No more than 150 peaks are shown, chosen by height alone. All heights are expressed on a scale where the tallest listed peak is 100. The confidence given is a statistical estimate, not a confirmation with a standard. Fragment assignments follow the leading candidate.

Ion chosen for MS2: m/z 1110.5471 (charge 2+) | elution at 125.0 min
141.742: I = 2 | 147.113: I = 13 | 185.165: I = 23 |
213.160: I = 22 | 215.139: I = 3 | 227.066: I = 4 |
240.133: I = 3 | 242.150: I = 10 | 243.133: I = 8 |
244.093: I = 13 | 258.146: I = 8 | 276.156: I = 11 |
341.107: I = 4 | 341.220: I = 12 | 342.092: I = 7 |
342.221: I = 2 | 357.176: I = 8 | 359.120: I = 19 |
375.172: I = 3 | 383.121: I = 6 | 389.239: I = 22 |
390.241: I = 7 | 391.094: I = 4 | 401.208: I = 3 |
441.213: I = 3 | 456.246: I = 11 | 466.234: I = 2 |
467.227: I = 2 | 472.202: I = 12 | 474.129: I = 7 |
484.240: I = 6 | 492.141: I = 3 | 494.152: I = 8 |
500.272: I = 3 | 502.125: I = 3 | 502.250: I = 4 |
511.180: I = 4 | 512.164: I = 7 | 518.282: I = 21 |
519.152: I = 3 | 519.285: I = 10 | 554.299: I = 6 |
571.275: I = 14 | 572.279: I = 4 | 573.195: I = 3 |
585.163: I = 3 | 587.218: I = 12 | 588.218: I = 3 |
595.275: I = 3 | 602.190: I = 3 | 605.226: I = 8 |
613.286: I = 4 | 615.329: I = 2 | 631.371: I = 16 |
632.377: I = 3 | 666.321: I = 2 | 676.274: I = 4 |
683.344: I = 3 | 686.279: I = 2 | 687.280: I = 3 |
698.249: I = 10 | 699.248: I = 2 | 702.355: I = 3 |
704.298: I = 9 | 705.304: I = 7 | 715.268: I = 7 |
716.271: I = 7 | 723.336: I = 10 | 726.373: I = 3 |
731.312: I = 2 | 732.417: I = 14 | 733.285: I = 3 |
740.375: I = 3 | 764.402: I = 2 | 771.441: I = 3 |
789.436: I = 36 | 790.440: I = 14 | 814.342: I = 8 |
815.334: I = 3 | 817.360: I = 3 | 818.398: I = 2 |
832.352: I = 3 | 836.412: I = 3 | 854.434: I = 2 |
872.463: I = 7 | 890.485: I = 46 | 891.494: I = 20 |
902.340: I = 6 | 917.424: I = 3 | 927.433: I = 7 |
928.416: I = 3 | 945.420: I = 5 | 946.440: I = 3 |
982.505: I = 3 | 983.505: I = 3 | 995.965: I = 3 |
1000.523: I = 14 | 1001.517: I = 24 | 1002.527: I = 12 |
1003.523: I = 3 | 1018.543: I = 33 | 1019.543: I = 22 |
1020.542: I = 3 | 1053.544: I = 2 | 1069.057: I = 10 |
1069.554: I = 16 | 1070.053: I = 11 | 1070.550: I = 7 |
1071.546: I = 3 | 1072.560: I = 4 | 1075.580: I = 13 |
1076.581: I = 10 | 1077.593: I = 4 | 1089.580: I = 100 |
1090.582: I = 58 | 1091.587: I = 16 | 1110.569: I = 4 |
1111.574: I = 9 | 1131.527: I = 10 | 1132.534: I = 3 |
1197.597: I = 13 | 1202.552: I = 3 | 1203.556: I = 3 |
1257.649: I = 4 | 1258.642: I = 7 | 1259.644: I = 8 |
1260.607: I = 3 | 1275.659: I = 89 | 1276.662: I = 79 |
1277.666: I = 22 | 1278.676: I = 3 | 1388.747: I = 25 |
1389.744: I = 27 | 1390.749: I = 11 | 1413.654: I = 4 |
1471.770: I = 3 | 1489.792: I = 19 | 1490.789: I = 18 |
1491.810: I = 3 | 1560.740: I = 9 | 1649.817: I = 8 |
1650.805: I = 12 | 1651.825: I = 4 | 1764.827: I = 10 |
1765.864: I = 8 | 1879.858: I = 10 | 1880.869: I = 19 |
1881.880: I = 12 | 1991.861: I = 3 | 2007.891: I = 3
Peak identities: 147.113 y1; 185.165 a2; 213.160 b2; 215.139 internal TL; 242.150 internal LQ; 243.133 internal LE; 244.093 internal QD; 258.146 y2-18; 276.156 y2; 341.220 b3; 342.221 b3 13C; 357.176 internal LQD; 359.120 internal QDD; 375.172 internal C[+57.0215]TL; 389.239 y3; 390.241 y3 13C; 391.094 internal DDC[+57.0215]; 456.246 b4; 472.202 internal LQDD; 492.141 internal DDC[+57.0215]T; 500.272 y4-18; 518.282 y4; 519.152 internal QDDC[+57.0215]; 519.285 y4 13C; 571.275 b5; 572.279 b5 13C; 631.371 y5; 632.377 y5 13C; 732.417 y6; 789.436 y7; 790.440 y7 13C; 814.342 b7-18; 832.352 b7; 890.485 y8; 891.494 y8 13C; 927.433 b8-18; 928.416 b8-17; 995.965 y17-17^2+; 1000.523 y9-18; 1001.517 y9-17; 1002.527 y9-17 13C; 1003.523 y9-17 13C2; 1018.543 y9; 1019.543 y9 13C; 1020.542 y9 13C2; 1072.560 y10-17; 1089.580 y10; 1090.582 y10 13C; 1091.587 y10 13C2; 1202.552 b10; 1203.556 b10 13C; 1257.649 y11-18; 1258.642 y11-17; 1259.644 y11-17 13C; 1275.659 y11; 1276.662 y11 13C; 1277.666 y11 13C2; 1278.676 y11 13C3; 1388.747 y12; 1389.744 y12 13C; 1390.749 y12 13C2; 1413.654 b12-18; 1471.770 y13-18; 1489.792 y13; 1490.789 y13 13C; 1649.817 y14
Putative peptide: VLQDDC[+57.0215]TLWAQTGTLELEK
Chance of being right: 99%
Modifications: carbamidomethylation on C6; Mass error: +0.7 ppm; Bond coverage: 17 of 18; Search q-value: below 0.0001; Source protein: Oxidoreductase family protein (Bd1496, Q6MMX6); Taxon: Bdellovibrio bacteriovorus; Observed mass: 2219.080 Da

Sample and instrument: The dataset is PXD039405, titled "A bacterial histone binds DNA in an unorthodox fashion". Recorded for this sample: organism: Bdellovibrio bacteriovorus; material: cells; extract: whole cell extract; method: Q Exactive, HCD, 120 min gradient. The sample was digested using trypsin. The technique used to fragment the peptides was HCD.